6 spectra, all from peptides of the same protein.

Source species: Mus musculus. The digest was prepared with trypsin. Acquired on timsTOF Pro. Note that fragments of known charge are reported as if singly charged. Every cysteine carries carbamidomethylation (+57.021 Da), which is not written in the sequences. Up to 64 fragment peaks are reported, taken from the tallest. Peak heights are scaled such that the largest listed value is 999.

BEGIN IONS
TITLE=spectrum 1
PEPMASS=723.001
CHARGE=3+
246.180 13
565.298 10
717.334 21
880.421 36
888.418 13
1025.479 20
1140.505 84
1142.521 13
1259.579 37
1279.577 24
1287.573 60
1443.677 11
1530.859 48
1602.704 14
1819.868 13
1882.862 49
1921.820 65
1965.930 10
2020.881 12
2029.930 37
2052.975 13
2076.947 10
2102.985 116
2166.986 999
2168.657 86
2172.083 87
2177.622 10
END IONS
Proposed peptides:
1. HFNLSTSTHDFPAM[+15.9949]FGDVK 95%
Ions assigned: 246.18 -> y_2, 565.30 -> y_5, 880.42 -> y_8, 888.42 -> b_8, 1025.48 -> b_9, 1140.51 -> b_10, 1142.52 -> y_10, 1259.58 -> a_11, 1279.58 -> y_11, 1287.57 -> b_11, 1602.70 -> b_14, 1882.86 -> y_17, 1921.82 -> b_17, 1965.93 -> y_18-CH4SO, 2020.88 -> b_18, 2029.93 -> y_18, 2166.99 -> precursor

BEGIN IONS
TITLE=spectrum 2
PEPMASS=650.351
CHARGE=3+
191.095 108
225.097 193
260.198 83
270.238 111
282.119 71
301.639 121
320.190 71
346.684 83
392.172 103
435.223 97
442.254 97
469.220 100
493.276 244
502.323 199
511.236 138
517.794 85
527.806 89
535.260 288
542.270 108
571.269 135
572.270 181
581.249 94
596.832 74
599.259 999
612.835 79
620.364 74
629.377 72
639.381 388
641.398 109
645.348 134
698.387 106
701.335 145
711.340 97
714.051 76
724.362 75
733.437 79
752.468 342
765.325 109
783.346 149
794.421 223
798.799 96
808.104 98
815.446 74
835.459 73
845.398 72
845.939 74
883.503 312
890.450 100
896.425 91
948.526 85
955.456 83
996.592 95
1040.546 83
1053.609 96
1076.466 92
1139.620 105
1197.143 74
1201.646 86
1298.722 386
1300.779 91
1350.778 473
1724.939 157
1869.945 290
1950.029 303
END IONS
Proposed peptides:
1. SHGM[+15.9949]GIPSIGIMLHELIK 99%
Ions assigned: 225.10 -> b_2, 260.20 -> y_2, 282.12 -> b_3, 320.19 -> y_5²⁺, 392.17 -> b_8²⁺, 442.25 -> y_7²⁺, 493.28 -> internal-LHEL, 502.32 -> y_4, 535.26 -> b_6-CH4SO, 581.25 -> b_6-H2O, 599.26 -> b_6, 639.38 -> y_5, 724.36 -> b_14²⁺, 752.47 -> y_6, 765.33 -> b_8-H2O, 783.35 -> b_8, 883.50 -> y_7, 896.43 -> b_9, 996.59 -> y_8, 1053.61 -> y_9, 1350.78 -> y_12, 1724.94 -> y_16

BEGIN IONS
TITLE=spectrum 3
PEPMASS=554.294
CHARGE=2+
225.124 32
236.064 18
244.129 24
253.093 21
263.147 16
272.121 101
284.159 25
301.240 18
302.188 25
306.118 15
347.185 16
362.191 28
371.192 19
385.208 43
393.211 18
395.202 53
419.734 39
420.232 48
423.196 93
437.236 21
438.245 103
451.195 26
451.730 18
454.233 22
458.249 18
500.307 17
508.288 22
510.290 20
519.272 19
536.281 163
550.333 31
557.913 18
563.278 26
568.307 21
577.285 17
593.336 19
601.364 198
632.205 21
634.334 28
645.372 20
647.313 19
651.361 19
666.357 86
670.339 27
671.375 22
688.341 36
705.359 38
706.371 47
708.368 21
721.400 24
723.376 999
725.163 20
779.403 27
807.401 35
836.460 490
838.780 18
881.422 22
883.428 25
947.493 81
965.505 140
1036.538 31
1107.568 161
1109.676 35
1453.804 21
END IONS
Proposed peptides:
1. AAELGLDHPGK 99%
Ions assigned: 244.13 -> a_3, 253.09 -> internal-DH, 272.12 -> b_3, 284.16 -> y_3-NH3, 362.19 -> y_7²⁺, 371.19 -> internal-AELG, 385.21 -> b_4, 395.20 -> b_8-H2O²⁺, 420.23 -> y_4-H2O, 423.20 -> internal-GLDH, 438.25 -> y_4, 666.36 -> y_6, 670.34 -> b_7, 705.36 -> y_7-H2O, 723.38 -> y_7, 779.40 -> a_8, 807.40 -> b_8, 836.46 -> y_8, 947.49 -> y_9-H2O, 965.51 -> y_9, 1036.54 -> y_10

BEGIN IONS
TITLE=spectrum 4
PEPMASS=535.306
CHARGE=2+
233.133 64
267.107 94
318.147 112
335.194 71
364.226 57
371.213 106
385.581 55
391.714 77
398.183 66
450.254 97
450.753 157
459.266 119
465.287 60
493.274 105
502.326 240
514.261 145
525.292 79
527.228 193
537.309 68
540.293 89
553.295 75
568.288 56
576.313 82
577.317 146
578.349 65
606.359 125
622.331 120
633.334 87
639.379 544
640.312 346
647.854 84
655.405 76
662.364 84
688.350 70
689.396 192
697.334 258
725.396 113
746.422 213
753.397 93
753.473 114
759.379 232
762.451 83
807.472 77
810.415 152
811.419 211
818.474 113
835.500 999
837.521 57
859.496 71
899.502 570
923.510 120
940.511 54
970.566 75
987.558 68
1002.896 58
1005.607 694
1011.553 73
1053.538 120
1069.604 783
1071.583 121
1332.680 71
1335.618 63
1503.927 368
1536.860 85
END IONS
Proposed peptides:
1. GIM[+15.9949]LHELIK 99%
Ions assigned: 318.15 -> b_3, 398.18 -> internal-M[+15.9949]LH, 450.25 -> y_7²⁺, 493.27 -> internal-LHEL, 502.33 -> y_4, 527.23 -> internal-M[+15.9949]LHE, 540.29 -> a_5, 568.29 -> b_5, 633.33 -> b_6-CH4SO, 639.38 -> y_5, 697.33 -> b_6, 746.42 -> b_7-CH4SO, 810.42 -> b_7, 835.50 -> y_7-CH4SO, 899.50 -> y_7, 923.51 -> b_8, 1069.60 -> precursor

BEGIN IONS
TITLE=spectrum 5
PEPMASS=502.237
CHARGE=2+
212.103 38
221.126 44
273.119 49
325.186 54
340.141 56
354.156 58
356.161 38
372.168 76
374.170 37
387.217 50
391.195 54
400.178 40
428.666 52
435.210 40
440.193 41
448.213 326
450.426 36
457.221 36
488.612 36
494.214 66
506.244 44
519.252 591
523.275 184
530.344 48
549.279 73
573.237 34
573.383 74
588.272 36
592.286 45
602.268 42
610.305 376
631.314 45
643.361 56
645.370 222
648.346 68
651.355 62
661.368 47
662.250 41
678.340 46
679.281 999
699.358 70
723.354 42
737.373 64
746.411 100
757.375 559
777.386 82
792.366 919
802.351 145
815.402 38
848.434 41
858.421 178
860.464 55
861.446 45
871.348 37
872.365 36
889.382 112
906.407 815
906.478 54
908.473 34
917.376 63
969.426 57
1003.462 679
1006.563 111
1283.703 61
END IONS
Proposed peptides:
1. PNICAGTDR 99%
Ions assigned: 212.10 -> b_2, 273.12 -> y_2-NH3, 325.19 -> b_3, 340.14 -> y_6²⁺, 374.17 -> y_3-NH3, 391.20 -> y_3, 448.21 -> y_4, 519.25 -> y_5, 662.25 -> y_6-NH3, 679.28 -> y_6, 792.37 -> y_7, 889.38 -> y_8-NH3, 906.41 -> y_8, 1003.46 -> precursor

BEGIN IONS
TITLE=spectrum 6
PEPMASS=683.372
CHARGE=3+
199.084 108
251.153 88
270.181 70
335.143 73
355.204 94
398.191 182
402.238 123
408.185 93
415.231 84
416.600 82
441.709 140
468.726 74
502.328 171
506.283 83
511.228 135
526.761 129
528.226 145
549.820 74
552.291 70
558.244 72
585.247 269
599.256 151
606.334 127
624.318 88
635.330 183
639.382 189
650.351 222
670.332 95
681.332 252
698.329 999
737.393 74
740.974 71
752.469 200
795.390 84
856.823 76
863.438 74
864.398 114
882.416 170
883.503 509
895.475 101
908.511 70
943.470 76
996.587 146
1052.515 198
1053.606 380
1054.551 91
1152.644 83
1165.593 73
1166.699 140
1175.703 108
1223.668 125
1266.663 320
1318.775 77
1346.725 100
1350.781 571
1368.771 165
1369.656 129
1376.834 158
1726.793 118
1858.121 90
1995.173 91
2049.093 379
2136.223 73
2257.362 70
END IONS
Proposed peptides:
1. VSHGM[+15.9949]GIPSIGIMLHELIK 95%
Ions assigned: 398.19 -> b_8²⁺, 441.71 -> b_9²⁺, 502.33 -> y_4, 526.76 -> b_11²⁺, 528.23 -> b_5, 585.25 -> b_6, 639.38 -> y_5, 650.35 -> y_18³⁺, 670.33 -> a_7, 698.33 -> b_7, 752.47 -> y_6, 795.39 -> b_8, 864.40 -> b_9-H2O, 882.42 -> b_9, 883.50 -> y_7, 996.59 -> y_8, 1052.52 -> b_11, 1053.61 -> y_9, 1165.59 -> b_12, 1166.70 -> y_10, 1350.78 -> y_12

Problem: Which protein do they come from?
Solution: Uridine phosphorylase 1 (Upp1, P52624).

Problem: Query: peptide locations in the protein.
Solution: HFNLSTSTHDFPAMFGDVK (37-55), AAELGLDHPGK (74-84), PNICAGTDR (87-95), VSHGMGIPSIGIMLHELIK (107-125), SHGMGIPSIGIMLHELIK (108-125), GIMLHELIK (117-125).

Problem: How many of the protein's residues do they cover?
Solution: A total of 58 of 311 residues (19%).